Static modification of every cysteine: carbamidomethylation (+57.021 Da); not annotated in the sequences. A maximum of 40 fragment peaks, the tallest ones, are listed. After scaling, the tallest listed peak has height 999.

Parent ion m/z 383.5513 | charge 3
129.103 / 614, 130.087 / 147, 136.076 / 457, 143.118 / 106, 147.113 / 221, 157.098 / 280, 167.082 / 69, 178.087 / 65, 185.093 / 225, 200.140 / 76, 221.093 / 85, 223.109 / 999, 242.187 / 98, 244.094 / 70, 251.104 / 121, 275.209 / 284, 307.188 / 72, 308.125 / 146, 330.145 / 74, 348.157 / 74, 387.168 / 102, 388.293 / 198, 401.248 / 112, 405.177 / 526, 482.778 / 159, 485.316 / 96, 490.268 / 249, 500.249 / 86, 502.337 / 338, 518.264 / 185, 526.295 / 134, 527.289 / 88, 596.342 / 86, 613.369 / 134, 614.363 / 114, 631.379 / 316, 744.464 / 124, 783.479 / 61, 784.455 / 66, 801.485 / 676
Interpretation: PSYGLENLKK (very strong, 99%)
PTMs: none | Formula: C52H85N13O16 | Calculated mass: 1147.6237 Da | Error: +7.3 ppm | Matched intensity: 92% | Backbone bonds with an ion: 9 of 9 | Protein: Follicle-stimulating hormone receptor (FSHR, P23945) | Taxon: Homo sapiens
Peak identities:
m/z 147.113: y1
m/z 275.209: y2
m/z 388.293: y3
m/z 502.337: y4
m/z 631.379: y5
m/z 744.464: y6
m/z 801.485: y7
m/z 401.248: y7²⁺
m/z 482.778: y8²⁺
m/z 526.295: y9²⁺
m/z 185.093: b2
m/z 348.157: b3
m/z 405.177: b4
m/z 518.264: b5
m/z 129.103: y1-H2O
m/z 130.087: y1-NH3
m/z 613.369: y5-H2O
m/z 307.188: y5-H2O²⁺
m/z 783.479: y7-H2O
m/z 784.455: y7-NH3
m/z 167.082: b2-H2O
m/z 330.145: b3-H2O
m/z 387.168: b4-H2O
m/z 500.249: b5-H2O
m/z 157.098: a2
m/z 490.268: a5
m/z 221.093: internal YG
m/z 223.109: internal SY-CO
m/z 242.187: internal LK
m/z 244.094: internal EN
m/z 251.104: internal SY
m/z 308.125: internal SYG
m/z 136.076: Imm-Y

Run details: Sample source (organism): Homo sapiens. The method of fragmentation was HCD.